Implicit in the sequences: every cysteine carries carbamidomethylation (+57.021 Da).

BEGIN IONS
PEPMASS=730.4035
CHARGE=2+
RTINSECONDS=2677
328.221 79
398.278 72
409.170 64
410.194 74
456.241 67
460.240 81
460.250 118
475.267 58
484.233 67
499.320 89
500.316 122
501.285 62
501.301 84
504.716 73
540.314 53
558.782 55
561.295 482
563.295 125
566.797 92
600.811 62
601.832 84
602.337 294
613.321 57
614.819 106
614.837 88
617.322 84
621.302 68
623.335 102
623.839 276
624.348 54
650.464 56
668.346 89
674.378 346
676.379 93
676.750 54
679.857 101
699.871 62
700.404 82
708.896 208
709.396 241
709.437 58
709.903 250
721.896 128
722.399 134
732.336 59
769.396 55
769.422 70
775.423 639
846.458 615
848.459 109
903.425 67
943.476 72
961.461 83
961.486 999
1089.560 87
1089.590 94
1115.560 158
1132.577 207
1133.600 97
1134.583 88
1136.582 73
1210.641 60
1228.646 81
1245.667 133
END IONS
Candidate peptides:
1. TILK(carb)DATLTGLDR, high, 90%
Modifications: carbamylation on K4; Formula: C62H110N18O22; Precursor error: -8.1 ppm; Explained intensity: 52%; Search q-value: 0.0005; Measured neutral mass: 1458.792 Da; Residues the ladder does not order: T1-I2, G10-R13
Peaks accounted for:
328.221	b3
460.250	y4
499.320	b4
561.295	y5
566.797	y10++
614.819	y11-NH3++
623.335	y11++
674.378	y6
721.896	prec-NH3++
722.399	prec-NH3++ isotope
769.396	b7-NH3
775.423	y7
846.458	y8
943.476	y9-H2O
961.486	y9
1115.560	y10-NH3
1132.577	y10
1228.646	y11-NH3
1245.667	y11

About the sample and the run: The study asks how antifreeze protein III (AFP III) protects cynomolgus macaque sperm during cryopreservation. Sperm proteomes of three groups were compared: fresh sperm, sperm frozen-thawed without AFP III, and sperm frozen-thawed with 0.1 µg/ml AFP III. Sample conditions: organism: Macaca fascicularis; material: sperm. Digestion enzyme: trypsin. Tandem mass spectra were obtained on timsTOF Pro.